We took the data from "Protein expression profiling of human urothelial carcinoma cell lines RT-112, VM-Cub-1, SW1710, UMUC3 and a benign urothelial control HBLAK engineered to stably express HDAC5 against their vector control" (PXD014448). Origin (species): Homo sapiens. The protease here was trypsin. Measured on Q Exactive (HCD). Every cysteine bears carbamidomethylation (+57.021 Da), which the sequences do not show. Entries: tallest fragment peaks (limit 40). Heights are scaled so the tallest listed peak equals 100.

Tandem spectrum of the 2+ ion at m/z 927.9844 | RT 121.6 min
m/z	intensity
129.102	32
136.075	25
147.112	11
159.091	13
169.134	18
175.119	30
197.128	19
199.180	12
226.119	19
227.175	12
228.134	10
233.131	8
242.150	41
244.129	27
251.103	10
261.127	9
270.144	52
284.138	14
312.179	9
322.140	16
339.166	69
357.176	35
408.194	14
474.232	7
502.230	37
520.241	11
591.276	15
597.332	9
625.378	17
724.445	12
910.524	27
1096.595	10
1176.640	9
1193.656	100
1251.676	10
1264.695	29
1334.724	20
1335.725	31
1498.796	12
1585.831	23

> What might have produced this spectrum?
(+42.01)-AGVSYAAPWWVSLLHR (0.99)

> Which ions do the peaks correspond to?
{"imm(Y)": 136.075, "imm(W)": 159.091, "y(1)": 175.119, "internal LL-CO": 199.180, "internal GVS-H2O": 226.119, "internal LL": 227.175, "a(3)": 242.150, "internal GVS": 244.129, "internal SY": 251.103, "b(3)": 270.144, "internal PW": 284.138, "y(2)": 312.179, "internal SYA": 322.140, "b(4)-H2O": 339.166, "b(4)": 357.176, "b(5)-H2O": 502.230, "b(5)": 520.241, "b(6)": 591.276, "y(9)^2": 597.332, "y(5)": 625.378, "y(6)": 724.445, "y(7)": 910.524, "y(8)": 1096.595, "y(9)-NH3": 1176.640, "y(9)": 1193.656, "y(10)": 1264.695, "y(11)": 1335.725, "y(12)": 1498.796, "y(13)": 1585.831}

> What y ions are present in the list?
y1, y2, y5, y6, y7, y8, y9, y10, y11, y12 and y13.